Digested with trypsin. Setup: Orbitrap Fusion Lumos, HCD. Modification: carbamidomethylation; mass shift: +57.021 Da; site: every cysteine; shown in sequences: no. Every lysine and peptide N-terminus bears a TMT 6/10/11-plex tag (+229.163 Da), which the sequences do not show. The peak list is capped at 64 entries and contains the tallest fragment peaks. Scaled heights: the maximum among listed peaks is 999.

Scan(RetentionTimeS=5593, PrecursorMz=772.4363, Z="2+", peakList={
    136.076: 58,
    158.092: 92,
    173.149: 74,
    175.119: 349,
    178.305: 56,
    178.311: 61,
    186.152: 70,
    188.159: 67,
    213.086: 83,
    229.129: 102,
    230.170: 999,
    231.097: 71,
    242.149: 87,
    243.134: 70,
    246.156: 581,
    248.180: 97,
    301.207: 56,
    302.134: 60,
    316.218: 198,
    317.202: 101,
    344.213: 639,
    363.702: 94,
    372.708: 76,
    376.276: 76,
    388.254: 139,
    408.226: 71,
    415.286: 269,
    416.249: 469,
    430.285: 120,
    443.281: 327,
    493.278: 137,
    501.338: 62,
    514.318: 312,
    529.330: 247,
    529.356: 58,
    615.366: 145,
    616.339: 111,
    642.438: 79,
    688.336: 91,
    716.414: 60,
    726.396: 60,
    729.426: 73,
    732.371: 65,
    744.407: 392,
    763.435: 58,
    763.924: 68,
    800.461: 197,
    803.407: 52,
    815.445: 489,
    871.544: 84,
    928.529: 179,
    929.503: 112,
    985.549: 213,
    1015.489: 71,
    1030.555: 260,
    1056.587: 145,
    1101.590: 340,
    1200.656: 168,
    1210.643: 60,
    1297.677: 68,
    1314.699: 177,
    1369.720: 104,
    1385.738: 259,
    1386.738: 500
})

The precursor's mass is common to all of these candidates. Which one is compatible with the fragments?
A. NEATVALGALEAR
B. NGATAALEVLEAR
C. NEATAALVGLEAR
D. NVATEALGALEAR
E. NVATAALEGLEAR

Pick D, NVATEALGALEAR. How many b and y ions match? 12 for A, 5 for B, 5 for C, 18 for D and 11 for E.

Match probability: 99%
What each peak is:
ion	m/z
y1-NH3+	158.09
y1+	175.12
internal-TE-H2O	213.09
y2-NH3+	229.13
cleaved tag	230.17
internal-TE	231.10
internal-ALG	242.15
internal-LE	243.13
y2+	246.16
internal-ATE	302.13
a1+	316.22
b1+	344.21
a2+	415.29
b2+	443.28
b3+	514.32
b4+	615.37
y6+	616.34
a5+	716.41
b5-H2O+	726.40
y7+	729.43
b5+	744.41
p-H2O++	763.44
p-NH3++	763.92
y8+	800.46
b6+	815.45
b7+	928.53
y9+	929.50
b8+	985.55
y10+	1030.56
b9+	1056.59
y11+	1101.59
y12+	1200.66